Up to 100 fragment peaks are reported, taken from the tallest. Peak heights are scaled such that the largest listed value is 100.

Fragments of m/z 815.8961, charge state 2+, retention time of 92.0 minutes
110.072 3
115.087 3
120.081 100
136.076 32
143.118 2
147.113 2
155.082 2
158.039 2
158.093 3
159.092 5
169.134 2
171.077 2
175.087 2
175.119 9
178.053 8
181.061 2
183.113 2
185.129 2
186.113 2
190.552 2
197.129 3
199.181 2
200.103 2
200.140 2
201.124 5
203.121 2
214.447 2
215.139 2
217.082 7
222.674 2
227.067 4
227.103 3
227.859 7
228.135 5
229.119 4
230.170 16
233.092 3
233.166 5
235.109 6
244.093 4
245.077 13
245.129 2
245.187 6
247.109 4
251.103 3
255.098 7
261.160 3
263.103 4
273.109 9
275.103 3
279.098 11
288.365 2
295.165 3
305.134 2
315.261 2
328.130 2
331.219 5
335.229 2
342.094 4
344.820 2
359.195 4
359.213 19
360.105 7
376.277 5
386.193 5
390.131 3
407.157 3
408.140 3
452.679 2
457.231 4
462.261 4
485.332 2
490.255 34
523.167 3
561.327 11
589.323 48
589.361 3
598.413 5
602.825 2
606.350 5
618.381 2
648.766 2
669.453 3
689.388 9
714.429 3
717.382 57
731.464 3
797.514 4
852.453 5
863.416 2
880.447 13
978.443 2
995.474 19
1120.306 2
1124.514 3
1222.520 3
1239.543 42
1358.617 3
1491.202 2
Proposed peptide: (tmt)-EMVQYDEDFLL
Confidence: high
Modified residues: a TMT 6/10/11-plex tag on the N-terminus
Elemental formula: C71[13C]4H112N13[15N]O24S
Monoisotopic mass: 1629.7799 Da
Cleavages seen: 9 of 10
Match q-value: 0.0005
Protein: Negative elongation factor E (Nelf-E, P92204)
Order taken from the database: none
Marked peaks: imm F (120.081), imm Y (136.076), internal VQ-CO (200.140), internal DE-CO (217.082), internal DE-H2O (227.067), internal VQ (228.135), tag ion (230.170), internal FL-CO (233.166), internal DF-CO (235.109), internal DE (245.077), y2 (245.187), internal YD-CO (251.103), internal FL (261.160), internal DF (263.103), internal YD (279.098), a1 (331.219), internal DED-H2O (342.094), b1 (359.213), internal DED (360.105), internal YDE-H2O (390.131), internal QYD (407.157), internal YDE (408.140), a2 (462.261), b2 (490.255), internal YDED (523.167), a3 (561.327), b3 (589.323), a4 (689.388), b4 (717.382), a5 (852.453), b5-NH3 (863.416), b5 (880.447), b6-NH3 (978.443), b6 (995.474), b7 (1124.514), b8-NH3 (1222.520), b8 (1239.543)

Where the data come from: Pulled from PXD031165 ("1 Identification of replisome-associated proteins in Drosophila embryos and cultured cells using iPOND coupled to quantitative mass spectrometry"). Organism of origin: Drosophila melanogaster. Sample details: extract: iPOND streptavidin pull-down of EdU-labelled nascent chromatin; multiplexed conditions: EdU pulse and thymidine chase replicates. The enzyme used for digestion was trypsin. Note that fragmentation was by HCD.